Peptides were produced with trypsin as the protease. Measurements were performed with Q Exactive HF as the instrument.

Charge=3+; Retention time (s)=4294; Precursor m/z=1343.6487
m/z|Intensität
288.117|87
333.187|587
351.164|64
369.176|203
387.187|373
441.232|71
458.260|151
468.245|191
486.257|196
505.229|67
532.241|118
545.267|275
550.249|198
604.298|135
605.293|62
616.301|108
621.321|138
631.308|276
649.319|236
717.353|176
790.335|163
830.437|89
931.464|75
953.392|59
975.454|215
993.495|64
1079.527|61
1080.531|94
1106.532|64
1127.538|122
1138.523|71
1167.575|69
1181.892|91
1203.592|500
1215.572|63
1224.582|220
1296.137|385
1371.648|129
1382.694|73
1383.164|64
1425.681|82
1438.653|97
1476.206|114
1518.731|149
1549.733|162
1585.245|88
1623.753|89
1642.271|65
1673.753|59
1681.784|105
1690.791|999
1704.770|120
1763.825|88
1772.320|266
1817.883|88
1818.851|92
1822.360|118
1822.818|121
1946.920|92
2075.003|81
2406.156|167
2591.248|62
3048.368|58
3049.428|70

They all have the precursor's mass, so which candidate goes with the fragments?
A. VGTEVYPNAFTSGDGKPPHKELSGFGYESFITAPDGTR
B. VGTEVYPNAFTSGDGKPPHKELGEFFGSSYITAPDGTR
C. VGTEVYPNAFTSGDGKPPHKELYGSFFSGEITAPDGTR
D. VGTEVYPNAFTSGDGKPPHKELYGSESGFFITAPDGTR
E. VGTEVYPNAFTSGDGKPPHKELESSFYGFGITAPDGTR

B: VGTEVYPNAFTSGDGKPPHKELGEFFGSSYITAPDGTR.

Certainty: confident
Interpreted peaks: {"333.187": "y(3)", "545.267": "y(5)", "616.301": "y(6)", "717.353": "y(7)", "830.437": "y(8)", "993.495": "y(9)", "1080.531": "y(10)", "1167.575": "y(11)", "1224.582": "y(12)", "1371.648": "y(13)", "1518.731": "y(14)", "1704.770": "y(16)", "1946.920": "y(18)", "2075.003": "y(19)", "2406.156": "y(22)", "1203.592": "y(22) 2+", "2591.248": "y(24)", "1296.137": "y(24) 2+", "1425.681": "y(27) 2+", "1476.206": "y(28) 2+", "1549.733": "y(29) 2+", "1585.245": "y(30) 2+", "1642.271": "y(31) 2+", "1690.791": "y(32) 2+", "1772.320": "y(33) 2+", "387.187": "b(4)", "486.257": "b(5)", "649.319": "b(6)", "931.464": "b(9)", "1438.653": "b(14)", "1623.753": "b(16)", "1817.883": "b(18)", "1106.532": "b(21) 2+", "1681.784": "y(32)-H2O 2+", "1763.825": "y(33)-NH3 2+", "369.176": "b(4)-H2O", "468.245": "b(5)-H2O", "631.308": "b(6)-H2O", "458.260": "a(5)", "621.321": "a(6)", "288.117": "internal GTE"}